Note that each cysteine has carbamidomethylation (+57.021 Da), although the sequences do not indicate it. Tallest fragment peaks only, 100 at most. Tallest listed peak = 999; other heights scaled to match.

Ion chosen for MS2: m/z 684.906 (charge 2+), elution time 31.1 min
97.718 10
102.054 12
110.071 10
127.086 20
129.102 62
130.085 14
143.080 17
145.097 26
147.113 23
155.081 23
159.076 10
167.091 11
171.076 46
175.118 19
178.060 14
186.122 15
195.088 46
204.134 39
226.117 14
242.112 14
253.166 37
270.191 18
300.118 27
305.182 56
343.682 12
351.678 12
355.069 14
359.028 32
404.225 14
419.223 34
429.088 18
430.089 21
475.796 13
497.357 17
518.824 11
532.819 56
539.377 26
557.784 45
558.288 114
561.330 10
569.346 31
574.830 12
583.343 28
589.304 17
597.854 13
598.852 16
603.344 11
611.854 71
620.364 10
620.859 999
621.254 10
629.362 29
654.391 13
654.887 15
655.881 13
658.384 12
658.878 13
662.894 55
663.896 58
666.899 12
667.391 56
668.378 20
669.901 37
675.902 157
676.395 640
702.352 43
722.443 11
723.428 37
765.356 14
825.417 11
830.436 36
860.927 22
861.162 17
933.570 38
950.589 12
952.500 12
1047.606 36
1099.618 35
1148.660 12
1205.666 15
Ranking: {"LRLRGGSPLNTGK": "confident"}
Mods: none
Theoretical neutral mass: 1367.7997 Da
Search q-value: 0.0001
Observed mass: 1367.797 Da
Fragment assignments: 676.40 is p-NH3++, 675.90 is p-H2O++, 611.85 is b12++, 129.10 is y1-H2O, 305.18 is y3, 532.82 is b10++, 204.13 is y2, 933.57 is b9-NH3, 253.17 is b2-NH3, 723.43 is b7-NH3, 830.44 is y9, 1047.61 is b10-NH3, 1099.62 is y11, 419.22 is y4, 629.36 is y6, 583.34 is b11++, 539.38 is b4, 147.11 is y1, 270.19 is b2, 1205.67 is b12-NH3, 186.12 is y2-H2O, 130.09 is y1-NH3, 242.11 is int(GSP), 475.80 is b9++, 574.83 is b11-NH3++, 1148.66 is b11-NH3, 950.59 is b9, 603.34 is b12-NH3++, 722.44 is b7-H2O, 159.08 is int(TG)

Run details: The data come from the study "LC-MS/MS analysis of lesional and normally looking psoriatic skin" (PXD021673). Organism(s): Homo sapiens. Punch biopsies homogenised in liquid nitrogen, SDC lysis with TCEP/chloroacetamide, trypsin digestion, SDB-RPS StageTip cleanup; nano-LC on C18 column (55 min gradient), Q Exactive Plus DDA with HCD, label-free MaxQuant quantification. Experimental condition: material: healthy skin; clinical group: healthy volunteer. Digested with trypsin. Fragment ions were generated by HCD.